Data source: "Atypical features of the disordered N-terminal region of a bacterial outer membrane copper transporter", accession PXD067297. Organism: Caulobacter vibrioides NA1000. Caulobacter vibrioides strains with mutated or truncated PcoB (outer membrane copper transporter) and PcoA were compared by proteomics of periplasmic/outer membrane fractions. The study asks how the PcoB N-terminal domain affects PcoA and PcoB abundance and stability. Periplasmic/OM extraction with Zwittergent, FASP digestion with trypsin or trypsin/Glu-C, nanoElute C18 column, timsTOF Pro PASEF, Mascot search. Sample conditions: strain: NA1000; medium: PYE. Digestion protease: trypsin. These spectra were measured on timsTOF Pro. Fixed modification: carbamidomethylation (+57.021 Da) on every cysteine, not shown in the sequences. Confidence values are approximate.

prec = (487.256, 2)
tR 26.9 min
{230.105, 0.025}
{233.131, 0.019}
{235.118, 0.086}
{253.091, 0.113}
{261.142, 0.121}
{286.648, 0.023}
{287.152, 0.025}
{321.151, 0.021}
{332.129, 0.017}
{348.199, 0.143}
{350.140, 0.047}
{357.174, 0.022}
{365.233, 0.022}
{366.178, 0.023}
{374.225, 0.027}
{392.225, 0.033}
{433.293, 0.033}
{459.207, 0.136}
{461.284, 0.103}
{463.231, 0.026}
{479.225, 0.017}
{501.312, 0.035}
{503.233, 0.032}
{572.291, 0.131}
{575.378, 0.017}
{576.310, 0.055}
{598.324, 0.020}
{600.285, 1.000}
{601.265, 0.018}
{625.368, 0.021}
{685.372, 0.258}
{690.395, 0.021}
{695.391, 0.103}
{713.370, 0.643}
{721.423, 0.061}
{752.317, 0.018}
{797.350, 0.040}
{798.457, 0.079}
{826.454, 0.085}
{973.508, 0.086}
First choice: HDPHLLIE (confidence 95%)
PTMs: none
Chemical formula: C44H68N12O13
Calculated mass: 972.5029 Da
Explained intensity: 79%
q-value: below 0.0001
Source protein: NADH-quinone oxidoreductase subunit F (nuoF, A0A0H3C9B9)
Position in protein: 104-111
Species: Caulobacter vibrioides
Order taken from the database: H1-D2, H4-L5
Ion assignments:
| m/z | ion |
|---|---|
| 235.118 | internal PH |
| 253.091 | b2 |
| 261.142 | y2 |
| 332.129 | b3-18 |
| 348.199 | internal PHL |
| 350.140 | b3 |
| 374.225 | y3 |
| 461.284 | internal PHLL |
| 572.291 | a5 |
| 600.285 | b5 |
| 685.372 | a6 |
| 713.370 | b6 |
| 721.423 | y6 |
| 798.457 | a7 |
| 826.454 | b7 |
| 973.508 | prec |